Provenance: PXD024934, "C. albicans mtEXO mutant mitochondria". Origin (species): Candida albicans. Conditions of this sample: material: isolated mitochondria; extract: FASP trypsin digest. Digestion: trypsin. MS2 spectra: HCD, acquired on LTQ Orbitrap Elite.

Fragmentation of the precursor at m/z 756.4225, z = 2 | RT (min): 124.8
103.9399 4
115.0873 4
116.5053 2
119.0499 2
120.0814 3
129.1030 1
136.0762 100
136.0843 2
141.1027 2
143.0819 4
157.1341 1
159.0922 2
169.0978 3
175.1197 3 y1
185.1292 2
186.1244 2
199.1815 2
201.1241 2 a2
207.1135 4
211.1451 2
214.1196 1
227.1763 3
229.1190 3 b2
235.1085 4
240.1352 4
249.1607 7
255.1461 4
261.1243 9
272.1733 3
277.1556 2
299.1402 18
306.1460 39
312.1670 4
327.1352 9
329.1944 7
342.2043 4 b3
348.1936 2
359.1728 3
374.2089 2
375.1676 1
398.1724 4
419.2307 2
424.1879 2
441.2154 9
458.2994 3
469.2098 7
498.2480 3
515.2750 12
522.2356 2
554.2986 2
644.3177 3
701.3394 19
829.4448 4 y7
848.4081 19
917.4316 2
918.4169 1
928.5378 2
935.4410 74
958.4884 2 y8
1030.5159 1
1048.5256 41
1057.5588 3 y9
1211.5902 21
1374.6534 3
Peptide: IDLLVEPDVLTER
Estimated confidence: 90%
PTMs: none
Molecular formula: C67H114N16O23
Theoretical neutral mass: 1510.8243 Da
Precursor mass error: +4.1 ppm
Intensity explained: 4%
Backbone bonds with an ion: 6 of 12
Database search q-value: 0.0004
Organism: Candida albicans